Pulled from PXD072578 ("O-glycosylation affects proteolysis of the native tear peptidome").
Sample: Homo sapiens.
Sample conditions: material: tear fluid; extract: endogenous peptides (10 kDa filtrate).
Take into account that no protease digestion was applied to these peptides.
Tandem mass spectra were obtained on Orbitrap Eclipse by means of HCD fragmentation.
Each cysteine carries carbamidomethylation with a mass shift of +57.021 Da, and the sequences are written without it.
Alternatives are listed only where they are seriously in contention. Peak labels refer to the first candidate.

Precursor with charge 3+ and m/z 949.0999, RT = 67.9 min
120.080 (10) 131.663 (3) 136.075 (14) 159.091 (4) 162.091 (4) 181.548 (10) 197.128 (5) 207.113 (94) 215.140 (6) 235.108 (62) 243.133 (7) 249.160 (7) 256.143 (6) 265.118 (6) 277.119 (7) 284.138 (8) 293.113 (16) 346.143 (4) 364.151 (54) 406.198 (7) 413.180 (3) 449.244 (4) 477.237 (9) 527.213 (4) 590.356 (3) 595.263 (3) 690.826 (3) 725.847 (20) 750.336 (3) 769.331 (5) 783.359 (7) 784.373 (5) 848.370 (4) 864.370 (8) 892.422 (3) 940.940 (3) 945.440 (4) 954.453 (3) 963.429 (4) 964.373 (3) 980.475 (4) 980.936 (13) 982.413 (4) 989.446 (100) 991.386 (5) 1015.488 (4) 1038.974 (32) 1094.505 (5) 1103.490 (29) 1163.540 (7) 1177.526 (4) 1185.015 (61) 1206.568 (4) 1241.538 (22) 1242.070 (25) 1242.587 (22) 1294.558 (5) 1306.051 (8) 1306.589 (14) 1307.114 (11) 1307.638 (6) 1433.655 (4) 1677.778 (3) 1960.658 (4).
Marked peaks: imm F at 120.080 | imm Y at 136.075 | imm W at 159.091 | int. VP at 197.128 | a2 at 207.113 | int. EI-CO at 215.140 | b2 at 235.108 | int. EI at 243.133 | int. PW-CO at 256.143 | int. YE-CO at 265.118 | int. FE at 277.119 | int. PW at 284.138 | int. YE at 293.113 | b3-H2O at 346.143 | b3 at 364.151 | int. EIY at 406.198 | int. PWE at 413.180 | b4 at 477.237 | y12²⁺ at 725.847 | b6 at 769.331 | y13²⁺ at 783.359 | y7 at 864.370 | y15²⁺ at 940.940 | y8 at 963.429 | y16-NH3²⁺ at 980.936 | y16²⁺ at 989.446 | y17²⁺ at 1038.974 | y18-H2O²⁺ at 1094.505 | y18²⁺ at 1103.490 | y10 at 1163.540 | y19²⁺ at 1185.015 | b20-NH3²⁺ at 1241.538 | y12-NH3 at 1433.655
Hits:
#1 SFEIYEVPWEDRMSLVNSRCQEA | 99%
Modified residues: only the fixed ones; Molecular formula: C123H185N33O41S2; Mass error: -2.4 ppm; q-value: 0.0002; Protein's organism: Homo sapiens